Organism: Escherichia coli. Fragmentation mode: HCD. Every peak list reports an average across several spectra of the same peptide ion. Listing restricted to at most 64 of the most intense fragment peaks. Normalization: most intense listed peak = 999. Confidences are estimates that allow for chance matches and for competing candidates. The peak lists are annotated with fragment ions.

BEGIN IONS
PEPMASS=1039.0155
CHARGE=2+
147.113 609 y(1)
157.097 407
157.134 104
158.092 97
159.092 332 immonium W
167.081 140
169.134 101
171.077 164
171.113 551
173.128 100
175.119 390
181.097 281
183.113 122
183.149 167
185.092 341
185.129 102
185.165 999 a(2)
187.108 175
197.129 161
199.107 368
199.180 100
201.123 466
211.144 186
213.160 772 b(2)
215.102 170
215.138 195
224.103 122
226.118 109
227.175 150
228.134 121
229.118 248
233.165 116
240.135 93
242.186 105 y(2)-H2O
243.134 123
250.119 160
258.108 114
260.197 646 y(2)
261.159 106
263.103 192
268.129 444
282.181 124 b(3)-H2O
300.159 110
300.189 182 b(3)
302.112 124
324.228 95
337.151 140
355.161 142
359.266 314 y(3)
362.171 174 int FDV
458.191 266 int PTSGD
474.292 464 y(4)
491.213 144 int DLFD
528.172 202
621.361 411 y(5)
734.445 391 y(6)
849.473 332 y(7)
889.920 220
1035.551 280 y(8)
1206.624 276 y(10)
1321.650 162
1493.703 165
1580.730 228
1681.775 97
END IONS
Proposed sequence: VLSPTSGDNGNWDLFDVLK
Confidence: 99%
Modifications: none
Chemical formula: C93H141N23O31
Calculated monoisotopic mass: 2076.0164 Da
Share of listed intensity explained: 44%
Bonds covered: 11 of 18